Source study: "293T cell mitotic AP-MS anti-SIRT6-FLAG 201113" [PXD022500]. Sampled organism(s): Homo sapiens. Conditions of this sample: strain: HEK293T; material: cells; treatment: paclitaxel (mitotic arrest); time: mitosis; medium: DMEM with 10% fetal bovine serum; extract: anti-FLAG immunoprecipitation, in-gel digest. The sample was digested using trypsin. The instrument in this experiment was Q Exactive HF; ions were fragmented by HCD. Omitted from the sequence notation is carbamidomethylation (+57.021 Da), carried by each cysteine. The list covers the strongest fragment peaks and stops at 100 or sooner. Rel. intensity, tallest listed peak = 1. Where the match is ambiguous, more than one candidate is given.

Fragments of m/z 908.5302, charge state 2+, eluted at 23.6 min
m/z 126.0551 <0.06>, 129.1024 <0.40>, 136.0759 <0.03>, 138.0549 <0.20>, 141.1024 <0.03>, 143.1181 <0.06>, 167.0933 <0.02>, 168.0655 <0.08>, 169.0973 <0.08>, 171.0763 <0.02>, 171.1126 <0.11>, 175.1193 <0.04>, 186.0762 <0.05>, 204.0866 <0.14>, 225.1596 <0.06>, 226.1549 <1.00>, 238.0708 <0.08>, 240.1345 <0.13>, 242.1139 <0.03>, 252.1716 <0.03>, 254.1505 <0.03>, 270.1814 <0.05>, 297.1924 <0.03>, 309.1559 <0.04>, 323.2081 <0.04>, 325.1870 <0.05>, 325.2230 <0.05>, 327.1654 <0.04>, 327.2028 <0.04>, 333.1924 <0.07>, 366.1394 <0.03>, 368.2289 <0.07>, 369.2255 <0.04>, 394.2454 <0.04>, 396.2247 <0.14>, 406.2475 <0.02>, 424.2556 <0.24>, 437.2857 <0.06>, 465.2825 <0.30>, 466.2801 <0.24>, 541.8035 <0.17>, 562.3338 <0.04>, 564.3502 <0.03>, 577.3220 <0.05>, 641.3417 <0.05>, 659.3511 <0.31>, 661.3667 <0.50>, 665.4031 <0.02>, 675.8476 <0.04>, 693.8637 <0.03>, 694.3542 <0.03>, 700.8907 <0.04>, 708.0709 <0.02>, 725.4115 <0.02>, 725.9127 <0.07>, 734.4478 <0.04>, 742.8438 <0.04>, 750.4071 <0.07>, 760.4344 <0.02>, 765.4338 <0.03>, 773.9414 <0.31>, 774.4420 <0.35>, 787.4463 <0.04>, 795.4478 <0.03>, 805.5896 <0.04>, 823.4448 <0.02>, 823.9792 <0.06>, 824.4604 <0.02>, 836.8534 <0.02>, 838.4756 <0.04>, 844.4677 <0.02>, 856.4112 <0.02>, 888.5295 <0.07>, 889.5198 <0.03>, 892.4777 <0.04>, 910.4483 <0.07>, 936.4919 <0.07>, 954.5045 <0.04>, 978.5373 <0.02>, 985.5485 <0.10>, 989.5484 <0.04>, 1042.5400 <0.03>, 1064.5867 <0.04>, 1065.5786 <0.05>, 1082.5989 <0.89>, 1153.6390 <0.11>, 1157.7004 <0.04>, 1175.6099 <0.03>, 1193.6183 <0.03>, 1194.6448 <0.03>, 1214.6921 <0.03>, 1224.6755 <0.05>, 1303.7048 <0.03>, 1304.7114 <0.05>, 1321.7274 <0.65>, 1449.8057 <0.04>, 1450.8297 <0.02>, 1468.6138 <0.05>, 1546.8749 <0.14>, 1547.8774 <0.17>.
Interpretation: GLVPKPAAPPTKPTQWK - 0.99
Calculated mass: 1815.0407 Da | Error: +2.8 ppm | Share of listed intensity explained: 72% | Backbone bonds with an ion: 11 of 16 | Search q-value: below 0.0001 | Taxon: Homo sapiens | Measured neutral mass: 1815.046 Da
Annotated peaks: 333.1924 (y2), 659.3511 (y5), 787.4463 (y6), 985.5485 (y8), 1082.5989 (y9), 541.8035 (y9^2), 1153.6390 (y10), 577.3220 (y10^2), 1224.6755 (y11), 1321.7274 (y12), 661.3667 (y12^2), 725.4115 (y13^2), 1546.8749 (y14), 773.9414 (y14^2), 171.1126 (b2), 270.1814 (b3), 1157.7004 (b12), 129.1024 (y1-18), 641.3417 (y5-18), 1064.5867 (y9-18), 1065.5786 (y9-17), 1303.7048 (y12-18), 1304.7114 (y12-17), 765.4338 (y14-17^2), 252.1716 (b3-18), 143.1181 (a2), 141.1024 (internal PA-28), 169.0973 (internal PA), 226.1549 (internal PK), 240.1345 (internal PAA), 297.1924 (internal KPA), 309.1559 (internal PTQ-18), 323.2081 (internal PKP), 325.2230 (internal VPK), 327.1654 (internal PTQ), 327.2028 (internal PTK), 368.2289 (internal KPAA), 394.2454 (internal PKPA), 424.2556 (internal PPTK), 465.2825 (internal PKPAA), 562.3338 (internal PKPAAP), 774.4420 (y14^2 13C), 1547.8774 (y14 13C)